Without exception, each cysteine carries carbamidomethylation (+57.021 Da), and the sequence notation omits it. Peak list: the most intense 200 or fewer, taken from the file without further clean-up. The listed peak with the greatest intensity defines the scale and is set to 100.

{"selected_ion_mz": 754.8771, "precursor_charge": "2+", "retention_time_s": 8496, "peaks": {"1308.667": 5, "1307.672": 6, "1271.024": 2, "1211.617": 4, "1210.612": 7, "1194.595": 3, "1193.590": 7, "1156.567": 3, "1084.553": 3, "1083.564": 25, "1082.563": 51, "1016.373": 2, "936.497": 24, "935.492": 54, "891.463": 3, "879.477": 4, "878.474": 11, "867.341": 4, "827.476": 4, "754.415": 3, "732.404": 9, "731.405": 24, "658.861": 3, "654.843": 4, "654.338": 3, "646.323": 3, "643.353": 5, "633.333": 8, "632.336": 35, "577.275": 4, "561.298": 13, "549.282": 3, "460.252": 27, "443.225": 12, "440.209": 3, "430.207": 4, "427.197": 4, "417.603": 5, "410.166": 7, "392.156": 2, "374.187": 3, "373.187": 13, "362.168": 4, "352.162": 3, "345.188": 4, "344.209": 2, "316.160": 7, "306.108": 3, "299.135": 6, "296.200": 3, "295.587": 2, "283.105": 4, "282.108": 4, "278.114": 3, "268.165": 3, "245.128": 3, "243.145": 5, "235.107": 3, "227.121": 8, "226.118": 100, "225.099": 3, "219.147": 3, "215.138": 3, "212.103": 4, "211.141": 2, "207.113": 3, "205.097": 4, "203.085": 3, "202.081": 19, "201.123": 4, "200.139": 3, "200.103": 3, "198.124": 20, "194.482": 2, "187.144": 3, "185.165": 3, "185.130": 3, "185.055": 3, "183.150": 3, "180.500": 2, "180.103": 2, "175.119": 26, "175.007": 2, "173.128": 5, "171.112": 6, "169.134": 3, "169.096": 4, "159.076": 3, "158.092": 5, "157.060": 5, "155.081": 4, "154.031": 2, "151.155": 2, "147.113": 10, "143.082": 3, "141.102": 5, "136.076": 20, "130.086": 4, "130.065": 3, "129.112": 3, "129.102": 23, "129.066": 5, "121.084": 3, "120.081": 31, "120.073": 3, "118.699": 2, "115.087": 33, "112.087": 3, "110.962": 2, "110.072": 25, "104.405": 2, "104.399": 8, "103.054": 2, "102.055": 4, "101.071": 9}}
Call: SNPQFGFVATPSTR
Posterior probability: 99%
Mods: none
Calculated mass: 1507.7419 Da
Share of listed intensity explained: 66%
Bond coverage: 10 of 13
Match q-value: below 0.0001
From protein: ABC transporter, substrate-binding protein, family 5 (L490_4417, A0ABR4RPY4)
Position in protein: 271-284
Measured neutral mass: 1507.740 Da
Fragment assignments: y1 175.119; y4 460.252; y5 561.298; y6 632.336; y7 731.405; y8 878.474; y9 935.492; y10 1082.563; y11 1210.612; y12 1307.672; y12++ 654.338; b2 202.081; b3 299.135; b4 427.197; y1-NH3 158.092; y3-H2O 345.188; y4-NH3 443.225; y11-NH3 1193.590; b2-NH3 185.055; b3-NH3 282.108; b4-NH3 410.166; internal VA 171.112; internal PQ-CO 198.124; internal FG 205.097; internal NP 212.103; internal PQ 226.118; internal PQF 373.187; internal PQFG 430.207; internal PQFGF 577.275; imm(Q) 101.071; imm(R-NH3) 112.087; imm(F) 120.081; imm(R) 129.112; imm(F) 13C 121.084; b2 13C 203.085; internal PQ 13C 227.121; internal PQF 13C 374.187; y12++ 13C 654.843; y7 13C 732.404; y8 13C 879.477; y9 13C 936.497; y10 13C 1083.564; y11-NH3 13C 1194.595; y11 13C 1211.617; y12 13C 1308.667

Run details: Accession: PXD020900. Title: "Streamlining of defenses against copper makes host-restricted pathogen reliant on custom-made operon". The biological source of the sample is Bordetella bronchiseptica. The sample: material: cells; medium: Stainer-Scholte medium. Protein cleavage by trypsin. Instrument used: Q Exactive.